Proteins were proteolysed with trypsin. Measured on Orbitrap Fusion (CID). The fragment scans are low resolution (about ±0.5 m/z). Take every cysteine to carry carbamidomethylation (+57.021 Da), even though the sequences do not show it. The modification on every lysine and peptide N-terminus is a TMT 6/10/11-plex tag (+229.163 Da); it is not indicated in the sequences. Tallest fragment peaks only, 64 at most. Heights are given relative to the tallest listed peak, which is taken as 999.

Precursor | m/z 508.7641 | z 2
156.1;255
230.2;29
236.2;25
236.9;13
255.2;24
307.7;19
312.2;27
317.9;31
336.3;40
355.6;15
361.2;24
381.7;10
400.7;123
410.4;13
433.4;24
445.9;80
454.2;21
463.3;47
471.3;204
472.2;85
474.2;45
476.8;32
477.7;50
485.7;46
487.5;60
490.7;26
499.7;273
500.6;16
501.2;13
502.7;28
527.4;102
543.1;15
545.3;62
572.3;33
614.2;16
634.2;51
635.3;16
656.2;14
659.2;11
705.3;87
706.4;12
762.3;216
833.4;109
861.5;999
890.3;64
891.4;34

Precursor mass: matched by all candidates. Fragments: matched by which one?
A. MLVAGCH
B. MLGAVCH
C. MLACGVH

Answer: C
Matching the b and y ions to the spectrum gives 6 for A, 7 for B and 13 for C.

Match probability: 0.99
Explained peaks:
- 156.1: y1
- 255.2: y2
- 312.2: y3
- 361.2: b1
- 454.2: y4-18
- 472.2: y4
- 474.2: b2
- 499.7: parent-18^2
- 527.4: b3-18
- 545.3: b3
- 705.3: b4
- 706.4: b4 iso1
- 762.3: b5
- 833.4: a6
- 861.5: b6